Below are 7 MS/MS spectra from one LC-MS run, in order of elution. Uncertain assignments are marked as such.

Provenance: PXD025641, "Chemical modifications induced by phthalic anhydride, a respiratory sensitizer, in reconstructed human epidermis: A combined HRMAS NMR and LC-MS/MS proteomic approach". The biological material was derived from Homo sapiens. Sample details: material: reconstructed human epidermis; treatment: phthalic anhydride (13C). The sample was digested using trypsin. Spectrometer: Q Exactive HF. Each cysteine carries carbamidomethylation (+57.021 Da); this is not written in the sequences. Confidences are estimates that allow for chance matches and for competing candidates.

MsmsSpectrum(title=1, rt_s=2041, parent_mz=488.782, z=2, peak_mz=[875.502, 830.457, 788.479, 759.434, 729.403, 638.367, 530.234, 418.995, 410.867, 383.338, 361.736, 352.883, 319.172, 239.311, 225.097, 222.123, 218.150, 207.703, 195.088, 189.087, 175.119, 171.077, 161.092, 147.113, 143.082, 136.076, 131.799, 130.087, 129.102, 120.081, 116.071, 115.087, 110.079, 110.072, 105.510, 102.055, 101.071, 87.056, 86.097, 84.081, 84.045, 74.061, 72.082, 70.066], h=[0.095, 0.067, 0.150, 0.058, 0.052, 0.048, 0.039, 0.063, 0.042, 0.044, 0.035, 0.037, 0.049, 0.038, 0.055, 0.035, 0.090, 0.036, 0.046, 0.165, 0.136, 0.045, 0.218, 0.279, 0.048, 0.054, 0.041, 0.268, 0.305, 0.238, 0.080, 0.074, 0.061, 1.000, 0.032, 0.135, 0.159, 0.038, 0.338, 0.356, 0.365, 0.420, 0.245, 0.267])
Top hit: no confident match

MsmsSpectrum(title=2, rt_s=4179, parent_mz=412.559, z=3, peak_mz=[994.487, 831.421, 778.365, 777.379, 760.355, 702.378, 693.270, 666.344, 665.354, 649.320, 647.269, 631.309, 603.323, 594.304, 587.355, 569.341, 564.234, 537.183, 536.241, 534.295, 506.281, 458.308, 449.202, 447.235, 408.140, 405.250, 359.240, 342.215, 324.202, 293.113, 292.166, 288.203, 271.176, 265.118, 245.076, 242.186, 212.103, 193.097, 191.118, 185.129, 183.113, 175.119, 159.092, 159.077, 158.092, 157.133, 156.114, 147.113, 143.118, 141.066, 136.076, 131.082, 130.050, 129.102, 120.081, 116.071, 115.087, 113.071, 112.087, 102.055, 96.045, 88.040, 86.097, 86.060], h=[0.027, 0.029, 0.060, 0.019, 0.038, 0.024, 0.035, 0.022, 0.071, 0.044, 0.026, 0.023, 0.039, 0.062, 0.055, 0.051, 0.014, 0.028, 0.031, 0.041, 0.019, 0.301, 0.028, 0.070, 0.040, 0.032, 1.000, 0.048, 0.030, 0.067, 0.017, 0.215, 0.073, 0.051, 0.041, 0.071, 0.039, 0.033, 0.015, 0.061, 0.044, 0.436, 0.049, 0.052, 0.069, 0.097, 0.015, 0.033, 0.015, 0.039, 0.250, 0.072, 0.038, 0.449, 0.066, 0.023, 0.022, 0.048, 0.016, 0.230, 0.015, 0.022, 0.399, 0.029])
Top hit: no reliable match

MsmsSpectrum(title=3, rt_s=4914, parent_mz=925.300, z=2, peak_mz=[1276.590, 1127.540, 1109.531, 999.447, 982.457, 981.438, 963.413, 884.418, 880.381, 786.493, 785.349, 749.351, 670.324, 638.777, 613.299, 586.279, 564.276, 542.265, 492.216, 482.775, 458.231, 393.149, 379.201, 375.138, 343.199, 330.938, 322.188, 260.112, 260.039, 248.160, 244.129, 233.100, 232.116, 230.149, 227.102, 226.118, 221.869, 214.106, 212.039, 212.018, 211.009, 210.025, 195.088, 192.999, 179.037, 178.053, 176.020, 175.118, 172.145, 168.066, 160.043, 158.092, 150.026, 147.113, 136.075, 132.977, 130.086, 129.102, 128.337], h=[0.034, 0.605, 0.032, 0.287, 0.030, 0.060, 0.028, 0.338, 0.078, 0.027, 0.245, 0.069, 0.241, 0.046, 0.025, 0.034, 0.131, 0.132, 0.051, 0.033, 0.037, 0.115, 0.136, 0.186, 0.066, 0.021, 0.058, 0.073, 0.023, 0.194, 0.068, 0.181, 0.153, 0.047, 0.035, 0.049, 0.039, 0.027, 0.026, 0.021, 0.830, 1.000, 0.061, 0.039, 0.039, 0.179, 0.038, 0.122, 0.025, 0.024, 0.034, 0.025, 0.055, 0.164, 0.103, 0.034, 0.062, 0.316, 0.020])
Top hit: unidentified

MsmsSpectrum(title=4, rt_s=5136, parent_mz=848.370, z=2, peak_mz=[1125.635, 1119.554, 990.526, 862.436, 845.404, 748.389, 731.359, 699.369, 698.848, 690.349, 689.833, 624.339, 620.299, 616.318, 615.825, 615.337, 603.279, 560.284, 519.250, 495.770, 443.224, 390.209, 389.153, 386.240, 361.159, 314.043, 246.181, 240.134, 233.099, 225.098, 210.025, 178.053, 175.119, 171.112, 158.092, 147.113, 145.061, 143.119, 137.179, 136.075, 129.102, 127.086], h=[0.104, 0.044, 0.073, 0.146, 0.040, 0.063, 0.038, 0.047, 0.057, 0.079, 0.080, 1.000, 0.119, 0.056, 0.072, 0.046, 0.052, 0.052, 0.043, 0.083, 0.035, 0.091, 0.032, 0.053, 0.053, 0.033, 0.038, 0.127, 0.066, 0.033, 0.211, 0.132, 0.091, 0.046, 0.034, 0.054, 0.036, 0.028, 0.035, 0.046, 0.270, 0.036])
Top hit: KTEDMSDLPCESQR - 0.60; other - 0.40
Fragment ions: {"175.119": "y1", "390.209": "y3", "519.250": "y4", "158.092": "y1-NH3"}

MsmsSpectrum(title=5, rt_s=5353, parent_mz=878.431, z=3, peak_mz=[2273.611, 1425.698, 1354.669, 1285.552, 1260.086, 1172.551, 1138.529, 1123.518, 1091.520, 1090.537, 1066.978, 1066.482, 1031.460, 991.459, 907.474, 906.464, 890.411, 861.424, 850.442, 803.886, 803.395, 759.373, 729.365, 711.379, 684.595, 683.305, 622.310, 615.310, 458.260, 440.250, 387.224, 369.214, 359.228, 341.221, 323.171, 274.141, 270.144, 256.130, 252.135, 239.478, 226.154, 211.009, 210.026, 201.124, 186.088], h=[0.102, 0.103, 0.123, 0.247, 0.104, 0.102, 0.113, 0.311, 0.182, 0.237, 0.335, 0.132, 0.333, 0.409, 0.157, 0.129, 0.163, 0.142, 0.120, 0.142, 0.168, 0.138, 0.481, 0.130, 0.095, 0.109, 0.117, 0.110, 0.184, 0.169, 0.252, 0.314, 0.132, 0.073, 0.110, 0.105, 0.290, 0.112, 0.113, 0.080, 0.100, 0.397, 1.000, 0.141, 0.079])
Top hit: no confident match

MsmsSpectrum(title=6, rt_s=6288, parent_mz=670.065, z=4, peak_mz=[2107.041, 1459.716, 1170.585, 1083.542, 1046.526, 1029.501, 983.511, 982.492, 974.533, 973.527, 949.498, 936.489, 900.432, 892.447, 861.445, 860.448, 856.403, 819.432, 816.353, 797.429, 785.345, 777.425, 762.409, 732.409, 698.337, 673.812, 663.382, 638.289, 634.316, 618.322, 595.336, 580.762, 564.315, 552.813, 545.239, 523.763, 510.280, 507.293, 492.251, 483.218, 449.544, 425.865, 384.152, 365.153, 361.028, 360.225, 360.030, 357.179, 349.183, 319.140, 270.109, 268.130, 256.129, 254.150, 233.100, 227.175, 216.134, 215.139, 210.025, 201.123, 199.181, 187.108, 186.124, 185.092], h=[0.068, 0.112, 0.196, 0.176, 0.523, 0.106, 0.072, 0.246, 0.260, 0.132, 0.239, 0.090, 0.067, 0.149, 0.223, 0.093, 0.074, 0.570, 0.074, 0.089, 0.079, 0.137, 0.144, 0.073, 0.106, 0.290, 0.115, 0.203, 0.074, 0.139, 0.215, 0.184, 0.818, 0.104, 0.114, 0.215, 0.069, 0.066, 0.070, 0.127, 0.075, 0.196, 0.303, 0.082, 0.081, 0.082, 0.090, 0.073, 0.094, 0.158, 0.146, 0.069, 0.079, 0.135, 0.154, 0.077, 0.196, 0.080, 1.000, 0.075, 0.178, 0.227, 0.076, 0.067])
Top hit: LMYEHNLQRTACNMTYGSFGGVK - 0.35; other - 0.65
Fragment ions: {"523.763": "y10++", "580.762": "y11++", "254.150": "y5++", "1029.501": "b8", "360.225": "y4", "634.316": "y7-NH3", "816.353": "y15-NH3++", "507.293": "y5"}

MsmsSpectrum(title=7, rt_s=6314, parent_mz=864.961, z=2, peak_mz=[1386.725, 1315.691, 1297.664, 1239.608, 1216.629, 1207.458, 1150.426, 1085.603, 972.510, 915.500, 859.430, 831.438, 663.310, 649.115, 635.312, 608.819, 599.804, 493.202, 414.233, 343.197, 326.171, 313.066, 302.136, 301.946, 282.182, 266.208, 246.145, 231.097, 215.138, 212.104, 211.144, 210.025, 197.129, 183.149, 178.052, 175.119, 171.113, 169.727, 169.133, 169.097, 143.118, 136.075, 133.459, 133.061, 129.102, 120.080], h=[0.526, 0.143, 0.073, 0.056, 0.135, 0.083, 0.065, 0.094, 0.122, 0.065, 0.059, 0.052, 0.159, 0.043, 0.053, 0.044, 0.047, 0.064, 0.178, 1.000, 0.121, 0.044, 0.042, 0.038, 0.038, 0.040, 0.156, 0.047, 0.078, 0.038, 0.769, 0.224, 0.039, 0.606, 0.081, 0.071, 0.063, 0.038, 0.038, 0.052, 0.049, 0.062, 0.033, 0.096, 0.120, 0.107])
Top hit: no confident match